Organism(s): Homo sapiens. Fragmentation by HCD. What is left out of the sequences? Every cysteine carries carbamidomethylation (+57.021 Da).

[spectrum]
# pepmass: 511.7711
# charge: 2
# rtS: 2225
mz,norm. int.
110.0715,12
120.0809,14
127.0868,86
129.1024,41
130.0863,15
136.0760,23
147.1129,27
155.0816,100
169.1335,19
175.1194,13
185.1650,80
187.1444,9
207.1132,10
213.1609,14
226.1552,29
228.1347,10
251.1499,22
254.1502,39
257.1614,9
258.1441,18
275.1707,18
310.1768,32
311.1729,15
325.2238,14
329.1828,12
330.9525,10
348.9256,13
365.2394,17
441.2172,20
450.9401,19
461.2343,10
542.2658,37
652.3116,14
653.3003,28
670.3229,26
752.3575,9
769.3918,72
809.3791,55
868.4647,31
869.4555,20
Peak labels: y1+ = 147.1129 | y2+ = 310.1768 | y3+ = 441.2172 | y4+ = 542.2658 | y5+ = 670.3229 | y6+ = 769.3918 | y7+ = 868.4647 | b2+ = 155.0816 | b3+ = 254.1502 | y1-H2O+ = 129.1024 | y1-NH3+ = 130.0863 | y5-H2O+ = 652.3116 | y5-NH3+ = 653.3003 | a2+ = 127.0868 | a3+ = 226.1552 | internal-VQ = 228.1347 | internal-VQT-H2O = 311.1729 | internal-VQT = 329.1828 | imm Y = 136.0760
Peptide candidates: {"GPVVQTMYK": "99%"}
Formula: C46H75N11O13S | Calculated mass: 1021.5267 Da | Precursor error: +1.0 ppm | Cleavages seen: 7 of 8